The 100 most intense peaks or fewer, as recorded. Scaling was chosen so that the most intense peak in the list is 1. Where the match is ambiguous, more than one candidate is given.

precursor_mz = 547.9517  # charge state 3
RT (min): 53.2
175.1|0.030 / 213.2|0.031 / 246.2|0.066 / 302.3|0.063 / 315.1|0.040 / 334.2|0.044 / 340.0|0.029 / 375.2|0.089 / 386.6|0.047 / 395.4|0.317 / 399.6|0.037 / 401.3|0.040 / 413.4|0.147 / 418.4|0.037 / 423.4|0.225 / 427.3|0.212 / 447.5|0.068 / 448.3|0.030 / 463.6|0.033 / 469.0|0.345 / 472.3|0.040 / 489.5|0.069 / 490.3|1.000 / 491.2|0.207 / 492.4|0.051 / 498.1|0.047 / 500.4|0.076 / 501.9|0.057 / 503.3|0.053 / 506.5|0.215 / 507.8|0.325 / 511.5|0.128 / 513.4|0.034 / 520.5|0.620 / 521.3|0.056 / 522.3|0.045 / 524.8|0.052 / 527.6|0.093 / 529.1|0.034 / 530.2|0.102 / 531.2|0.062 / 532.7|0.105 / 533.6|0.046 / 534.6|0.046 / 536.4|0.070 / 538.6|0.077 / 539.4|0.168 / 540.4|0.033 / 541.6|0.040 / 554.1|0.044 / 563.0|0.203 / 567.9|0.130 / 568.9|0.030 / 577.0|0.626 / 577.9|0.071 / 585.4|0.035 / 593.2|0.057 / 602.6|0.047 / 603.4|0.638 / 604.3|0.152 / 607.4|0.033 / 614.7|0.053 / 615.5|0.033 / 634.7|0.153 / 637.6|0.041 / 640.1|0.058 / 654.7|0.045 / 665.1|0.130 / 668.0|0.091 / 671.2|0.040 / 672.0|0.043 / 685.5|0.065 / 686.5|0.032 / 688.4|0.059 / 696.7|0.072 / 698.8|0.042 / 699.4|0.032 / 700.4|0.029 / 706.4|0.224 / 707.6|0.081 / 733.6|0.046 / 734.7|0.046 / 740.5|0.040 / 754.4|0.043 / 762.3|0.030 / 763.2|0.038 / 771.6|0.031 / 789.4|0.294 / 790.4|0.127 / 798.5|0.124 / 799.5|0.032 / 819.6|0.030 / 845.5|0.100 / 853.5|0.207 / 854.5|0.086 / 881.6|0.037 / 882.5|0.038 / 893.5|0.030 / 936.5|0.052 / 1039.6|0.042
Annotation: 175.1 -> y1, 246.2 -> y2, 375.2 -> y3, 395.4 -> y6(2+), 427.3 -> b8(2+), 469.0 -> y7(2+), 472.3 -> y4-18, 490.3 -> y4, 491.2 -> y4 13C, 511.5 -> b9-18(2+), 520.5 -> b9(2+), 536.4 -> b5, 567.9 -> b10-18(2+), 577.0 -> b10(2+), 603.4 -> y5, 604.3 -> y5 13C, 607.4 -> b6, 634.7 -> b11(2+), 706.4 -> b7, 707.6 -> b7 13C, 789.4 -> y6, 790.4 -> y6 13C, 853.5 -> b8, 854.5 -> b8 13C, 936.5 -> y7, 1039.6 -> b9
Putative IDs:
1. LSHTPAVFWLDEAR: very strong
Modifications: none
Explained intensity: 56%
Backbone bonds with an ion: 9 of 13
Protein match: Isocitrate dehydrogenase [NADP] (H641_08677, U1EUH2)
Protein's organism: Cutibacterium granulosum

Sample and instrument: The sample analysed here came from Cutibacterium granulosum DSM 20700. The digestion used trypsin. Which instrument and fragmentation? Orbitrap Fusion Lumos and CID. Fragment masses are of low resolution, good to about 0.5 m/z.